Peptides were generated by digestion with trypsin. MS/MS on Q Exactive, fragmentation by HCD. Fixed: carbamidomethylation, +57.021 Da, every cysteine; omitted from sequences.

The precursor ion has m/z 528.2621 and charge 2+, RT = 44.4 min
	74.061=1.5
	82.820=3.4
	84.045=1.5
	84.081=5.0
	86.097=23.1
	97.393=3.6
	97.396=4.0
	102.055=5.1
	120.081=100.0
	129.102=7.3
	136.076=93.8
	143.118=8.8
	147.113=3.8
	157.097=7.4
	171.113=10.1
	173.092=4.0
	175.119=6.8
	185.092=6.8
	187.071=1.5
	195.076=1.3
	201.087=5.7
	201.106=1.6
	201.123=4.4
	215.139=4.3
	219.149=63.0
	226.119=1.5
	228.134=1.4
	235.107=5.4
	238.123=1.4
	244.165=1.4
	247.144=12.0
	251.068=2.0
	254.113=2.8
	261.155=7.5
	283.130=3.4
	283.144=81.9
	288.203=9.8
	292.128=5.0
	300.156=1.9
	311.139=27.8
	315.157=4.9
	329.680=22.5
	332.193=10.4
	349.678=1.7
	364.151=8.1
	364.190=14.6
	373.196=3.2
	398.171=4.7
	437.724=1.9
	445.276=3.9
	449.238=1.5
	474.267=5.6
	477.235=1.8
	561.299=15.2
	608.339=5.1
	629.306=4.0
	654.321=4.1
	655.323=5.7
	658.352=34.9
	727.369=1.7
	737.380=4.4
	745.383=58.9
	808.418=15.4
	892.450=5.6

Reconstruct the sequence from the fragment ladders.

Charge 2+ and m/z 528.2621 put the neutral mass of the precursor at 1054.510 Da.

With water plus a proton (19.018) as the starting point, the y ladder from the C-terminus reads:
y1 175.119: +156.101 = R
y2 288.203: +113.084 = L/I
y? 474.267: +186.064 = a gap that may be W, or A + D, or E + G (this step gives no order)
y? 561.299: +87.032 = S
y? 658.352: +97.053 = P
y? 745.383: +87.031 = S
y? 892.450: +147.067 = F
Subtract the last y ion from the whole peptide (MH+): 163.07 = Y

From the N-terminus, the b series, with one proton (1.007) as its origin:
b2 311.139: +310.132 = a gap that may be F + Y (this step gives no order)
b3 398.171: +87.032 = S

Partial sequence: YFSPS{186.064}LR. Any L could be I.

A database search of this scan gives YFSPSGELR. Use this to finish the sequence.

186.064 = GE (calculated 186.064)
The peptide's calculated mass is 1054.508 Da.

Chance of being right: 99%
Identified fragments: 84.05: immonium E-H2O | 86.10: immonium L/I | 102.06: immonium E | 120.08: immonium F | 136.08: immonium Y | 157.10: internal SP-CO | 175.12: y1 | 185.09: internal SP | 187.07: internal GE | 235.11: internal FS | 283.14: a2 | 288.20: y2 | 300.16: internal GEL | 311.14: b2 | 329.68: y6^2 | 364.19: y7-H2O^2 | 373.20: y7^2 | 398.17: b3 | 437.72: y8-H2O^2 | 474.27: y4 | 561.30: y5 | 658.35: y6 | 727.37: y7-H2O | 745.38: y7 | 892.45: y8